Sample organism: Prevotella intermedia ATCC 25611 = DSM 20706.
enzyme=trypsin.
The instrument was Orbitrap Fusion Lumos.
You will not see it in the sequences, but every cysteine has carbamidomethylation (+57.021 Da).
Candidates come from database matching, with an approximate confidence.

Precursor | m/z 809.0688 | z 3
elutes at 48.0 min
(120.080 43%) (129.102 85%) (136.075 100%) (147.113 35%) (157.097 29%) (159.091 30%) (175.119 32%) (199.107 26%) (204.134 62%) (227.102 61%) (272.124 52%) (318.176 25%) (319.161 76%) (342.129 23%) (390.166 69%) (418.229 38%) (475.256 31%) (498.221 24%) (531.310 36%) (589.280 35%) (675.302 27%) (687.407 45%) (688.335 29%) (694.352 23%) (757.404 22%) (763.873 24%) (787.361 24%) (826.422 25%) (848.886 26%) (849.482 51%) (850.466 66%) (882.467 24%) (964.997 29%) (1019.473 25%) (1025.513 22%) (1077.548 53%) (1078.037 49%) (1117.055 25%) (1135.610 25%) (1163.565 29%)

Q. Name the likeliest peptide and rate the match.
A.
1. VGDPEYISGEKDWVYGVLVN[+0.9840]GK, probability 98%

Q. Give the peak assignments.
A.
129.102 → a2
136.075 → Imm-Y
147.113 → y1
157.097 → b2
159.091 → Imm-W
199.107 → int(PE-CO)
204.134 → y2
227.102 → int(PE)
272.124 → b3
319.161 → y3
342.129 → int(DPE)
390.166 → int(PEY)
418.229 → y4
498.221 → b5
531.310 → y5
687.407 → y7
826.422 → y15++
850.466 → y8
1077.548 → y19++
1135.610 → y10
1163.565 → y21++

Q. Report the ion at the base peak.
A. Assignment for m/z 136.075: Imm-Y, i.e. the immonium ion of tyrosine.

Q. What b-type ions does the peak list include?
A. b2, b3 and b5.

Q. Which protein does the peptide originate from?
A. PASTA domain-containing protein (CTI18_03690, A0A0S3UKE7), residues 141 to 162 (other genes whose proteins hold it: 7).